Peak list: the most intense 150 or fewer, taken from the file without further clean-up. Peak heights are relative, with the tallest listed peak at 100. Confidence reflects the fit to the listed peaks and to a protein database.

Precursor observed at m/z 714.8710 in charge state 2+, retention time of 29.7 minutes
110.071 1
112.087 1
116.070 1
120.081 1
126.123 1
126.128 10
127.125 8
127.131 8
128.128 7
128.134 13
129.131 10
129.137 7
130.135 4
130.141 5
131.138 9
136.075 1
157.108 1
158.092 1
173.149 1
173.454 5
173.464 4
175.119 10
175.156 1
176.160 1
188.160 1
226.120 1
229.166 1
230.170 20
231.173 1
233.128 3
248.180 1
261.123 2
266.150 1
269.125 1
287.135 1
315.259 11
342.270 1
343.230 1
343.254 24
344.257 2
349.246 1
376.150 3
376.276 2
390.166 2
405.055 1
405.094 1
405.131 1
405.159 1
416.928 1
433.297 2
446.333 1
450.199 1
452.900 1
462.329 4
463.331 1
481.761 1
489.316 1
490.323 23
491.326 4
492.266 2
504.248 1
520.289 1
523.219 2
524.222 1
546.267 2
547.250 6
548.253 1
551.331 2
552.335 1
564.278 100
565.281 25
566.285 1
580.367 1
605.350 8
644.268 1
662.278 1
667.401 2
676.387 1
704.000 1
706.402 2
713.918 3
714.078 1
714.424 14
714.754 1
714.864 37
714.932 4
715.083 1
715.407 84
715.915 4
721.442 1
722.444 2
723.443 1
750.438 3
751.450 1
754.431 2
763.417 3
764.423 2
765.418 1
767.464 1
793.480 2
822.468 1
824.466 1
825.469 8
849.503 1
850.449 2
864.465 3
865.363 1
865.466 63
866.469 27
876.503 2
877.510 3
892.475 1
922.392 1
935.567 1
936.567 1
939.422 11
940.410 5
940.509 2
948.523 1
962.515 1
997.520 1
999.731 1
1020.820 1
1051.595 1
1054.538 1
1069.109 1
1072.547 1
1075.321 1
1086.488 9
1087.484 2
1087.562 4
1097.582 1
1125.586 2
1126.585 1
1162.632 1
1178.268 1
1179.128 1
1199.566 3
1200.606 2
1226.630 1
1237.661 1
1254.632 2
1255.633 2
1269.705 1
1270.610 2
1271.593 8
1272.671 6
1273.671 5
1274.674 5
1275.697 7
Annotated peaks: 175.119 -> y1 +R; 564.278 -> y4 +PYE; 939.422 -> y7 +PYD; 1086.488 -> y8 +F; 343.254 -> b1 +[TMT6plex]-L; 490.323 -> b2 +F; 750.438 -> b4 +PY; 865.466 -> b5 +D; 962.515 -> b6 +P; 1125.586 -> b7 +Y; 1254.632 -> b8 +E; 157.108 -> y1-H2O; 158.092 -> y1-NH3; 287.135 -> y2-NH3; 450.199 -> y3-NH3; 546.267 -> y4-H2O; 547.250 -> y4-NH3; 662.278 -> y5-NH3; 922.392 -> y7-NH3; 315.259 -> a1; 462.329 -> a2; 722.444 -> a4; 1097.582 -> a7; 1226.630 -> a8; 233.128 -> int PY-CO; 261.123 -> int PY; 376.150 -> int PYD; 390.166 -> int PYE; 523.219 -> int FPYD; 112.087 -> Imm-R-NH3; 120.081 -> Imm-F; 136.075 -> Imm-Y; 230.170 -> whole tag; 126.123 -> tag reporter; 126.128 -> tag reporter; 127.125 -> tag reporter; 127.131 -> tag reporter; 128.128 -> tag reporter; 128.134 -> tag reporter; 129.131 -> tag reporter; 129.137 -> tag reporter; 130.135 -> tag reporter; 130.141 -> tag reporter; 131.138 -> tag reporter; 231.173 -> whole tag+i; 344.257 -> b1+i; 463.331 -> a2+i; 491.326 -> b2+i; 524.222 -> int FPYD+i; 548.253 -> y4-NH3+i; 565.281 -> y4+i; 566.285 -> y4+2i; 723.443 -> a4+i; 866.469 -> b5+i; 1087.484 -> y8+i; 1126.585 -> b7+i; 1255.633 -> b8+i
Match: [TMT6plex]-LFPYDPYER [0.99]
Molecular formula: C66[13C]4H98N13[15N]O18
Monoisotopic mass: 1427.7288 Da
Error: -1.0 ppm
Share of listed intensity explained: 61%
Protein's organism: Homo sapiens
Observed mass: 1427.727 Da
Probably mixed in: [TMT6plex]-LFDASSFGK[TMT6plex], charge 2, m/z 715.41; its peaks: 376.276 -> y1; 433.297 -> y2; 580.367 -> y3; 605.350 -> b3; 667.401 -> y4; 676.387 -> b4; 754.431 -> y5; 763.417 -> b5; 825.469 -> y6; 850.449 -> b6; 997.520 -> b7; 1054.538 -> b8; 1087.562 -> y8

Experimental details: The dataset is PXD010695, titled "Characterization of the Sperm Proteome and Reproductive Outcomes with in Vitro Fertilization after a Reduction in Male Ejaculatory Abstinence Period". The analysed material came from Homo sapiens. Recorded for this sample: material: sperm from semen; clinical group: normal. Digestion protease: trypsin. The fragmentation method was HCD, and the measurements were made on Orbitrap Fusion.